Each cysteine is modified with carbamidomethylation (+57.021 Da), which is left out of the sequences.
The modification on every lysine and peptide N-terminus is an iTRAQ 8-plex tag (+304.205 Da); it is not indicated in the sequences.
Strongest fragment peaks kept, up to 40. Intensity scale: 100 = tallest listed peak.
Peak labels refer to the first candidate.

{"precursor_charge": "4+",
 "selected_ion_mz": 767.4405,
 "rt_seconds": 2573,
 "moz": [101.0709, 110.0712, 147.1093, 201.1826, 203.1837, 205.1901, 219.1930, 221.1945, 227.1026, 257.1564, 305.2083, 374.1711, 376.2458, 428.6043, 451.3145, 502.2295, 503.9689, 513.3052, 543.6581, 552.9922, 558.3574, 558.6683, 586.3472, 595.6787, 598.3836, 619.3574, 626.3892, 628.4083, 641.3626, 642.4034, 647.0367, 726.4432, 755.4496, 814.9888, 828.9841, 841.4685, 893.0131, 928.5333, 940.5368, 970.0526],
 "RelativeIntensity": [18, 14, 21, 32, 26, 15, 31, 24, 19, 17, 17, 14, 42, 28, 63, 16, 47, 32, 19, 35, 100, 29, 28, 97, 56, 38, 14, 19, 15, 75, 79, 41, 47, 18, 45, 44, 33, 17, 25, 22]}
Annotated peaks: 101.0709 Imm-Q; 110.0712 Imm-H; 227.1026 internal PE; 257.1564 b2²⁺; 374.1711 internal PEF; 376.2458 b1; 428.6043 b7³⁺; 451.3145 y1; 502.2295 internal PEFQ; 503.9689 b9³⁺; 513.3052 b2; 552.9922 b10³⁺; 558.3574 b5²⁺; 595.6787 b11³⁺; 598.3836 y2; 619.3574 b12³⁺; 626.3892 b3; 642.4034 b7²⁺; 726.4432 y4; 755.4496 b9²⁺; 828.9841 b10²⁺; 841.4685 y5; 893.0131 b11²⁺; 928.5333 b12²⁺; 940.5368 y6; 970.0526 b13-H2O²⁺
Best candidate: AHLGKPAPEFQATAVVDGAFK, probability 0.99
Calculated monoisotopic mass: 3065.7430 Da | Intensity explained: 73% | Neutral mass: 3065.733 Da | Stretches of unproven order: G4-K5, P6-A7, P8-E9, T13-V15, G18-A19

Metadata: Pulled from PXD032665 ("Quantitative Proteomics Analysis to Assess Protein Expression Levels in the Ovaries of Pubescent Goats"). The biological material was derived from Capra hircus. Recorded for this sample: strain: Anhui white goat; material: ovary; itraq mix: prepubertal and pubertal ovaries. Digestion enzyme: trypsin. Data were collected on Q Exactive HF.